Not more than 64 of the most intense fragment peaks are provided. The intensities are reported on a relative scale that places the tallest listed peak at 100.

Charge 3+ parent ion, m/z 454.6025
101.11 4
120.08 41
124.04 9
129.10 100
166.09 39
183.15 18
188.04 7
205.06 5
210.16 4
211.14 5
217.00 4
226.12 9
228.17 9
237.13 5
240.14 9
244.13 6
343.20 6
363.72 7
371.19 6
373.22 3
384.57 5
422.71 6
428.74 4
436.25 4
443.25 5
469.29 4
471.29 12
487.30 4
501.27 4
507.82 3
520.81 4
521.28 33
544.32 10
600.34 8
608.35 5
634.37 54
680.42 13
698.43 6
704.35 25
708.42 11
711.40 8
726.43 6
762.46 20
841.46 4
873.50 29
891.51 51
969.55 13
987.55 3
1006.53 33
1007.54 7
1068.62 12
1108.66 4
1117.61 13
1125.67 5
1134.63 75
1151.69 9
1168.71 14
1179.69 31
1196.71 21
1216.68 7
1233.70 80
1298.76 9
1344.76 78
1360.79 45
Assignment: KVKDEKIRQAF, 0.99
Modified residues: none
Molecular formula: C61H104N18O17
Monoisotopic mass: 1360.7827 Da
Precursor mass error: +2.2 ppm
Share of listed intensity explained: 57%
Bonds covered: 9 of 10
Protein match: Structural maintenance of chromosomes protein 4 (SMC4, Q9NTJ3)
Organism: Homo sapiens
Fragment assignments:
ion	m/z
y1 +F	166.09
y2 +A	237.13
y4 +RQ	521.28
y5 +I	634.37
y6 +K	762.46
y7 +E	891.51
y8 +D	1006.53
y9 +K	1134.63
y10 +V	1233.70
b2 +KV	228.17
b4 +KD	471.29
b5 +E	600.34
b9	1125.67
b10 +A	1196.71
y6-NH3 2+	373.22
y7-H2O	873.50
y9-NH3	1117.61
y10-NH3	1216.68
b2-H2O	210.16
b2-NH3	211.14
b6-NH3	711.40
b10-NH3	1179.69
a1	101.11
a10	1168.71
internal KD	244.13
internal VKD	343.20
internal IRQA	469.29
internal KDEK	501.27
F immonium	120.08

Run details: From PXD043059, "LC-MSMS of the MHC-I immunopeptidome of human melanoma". Organism: Homo sapiens. The study maps the MHC class I immunopeptidome of human melanoma to identify tumor antigens for immunotherapy. HLA class I-bound peptides were immunopurified and sequenced by LC-MS/MS, and the peptides were identified against sample-specific databases built from RNA-sequencing. The deposited runs come from several melanoma samples (cell lines or tumor tissues), each injected once or twice, with no treatment groups. Sample details: extract: MHC class I immunoprecipitated peptides. No enzymatic digestion preceded the measurement of these peptides. The instrument used was orbitrap.